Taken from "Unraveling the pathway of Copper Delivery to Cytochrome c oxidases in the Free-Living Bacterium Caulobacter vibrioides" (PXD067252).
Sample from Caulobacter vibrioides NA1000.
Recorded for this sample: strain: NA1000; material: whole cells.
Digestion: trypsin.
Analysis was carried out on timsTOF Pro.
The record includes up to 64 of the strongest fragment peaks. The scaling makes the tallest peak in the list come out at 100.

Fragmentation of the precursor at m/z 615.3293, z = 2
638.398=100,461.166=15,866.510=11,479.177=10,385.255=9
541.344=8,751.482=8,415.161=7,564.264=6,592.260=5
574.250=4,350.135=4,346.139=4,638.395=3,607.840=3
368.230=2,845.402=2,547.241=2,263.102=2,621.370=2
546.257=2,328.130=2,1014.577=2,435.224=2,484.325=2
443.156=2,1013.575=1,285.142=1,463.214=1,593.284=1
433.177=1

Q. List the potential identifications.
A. ESFDLPGVPLR (confident, 99%)

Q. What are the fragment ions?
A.
263.102: internal-FD
346.139: b3-H2O
350.135: internal-SFD
368.230: y3-NH3
385.255: y3
461.166: b4-H2O
479.177: b4
484.325: y4
541.344: y5
564.264: a5
574.250: b5-H2O
592.260: b5
621.370: y6-NH3
638.398: y6
751.482: y7
845.402: b8
866.510: y8
1013.575: y9

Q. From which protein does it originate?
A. GTPase Der (der, A0A0H3CA55), residues 422 to 432.

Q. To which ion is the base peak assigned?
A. m/z 638.398 represents y6, namely the last 6 residues (PGVPLR), charge 1+.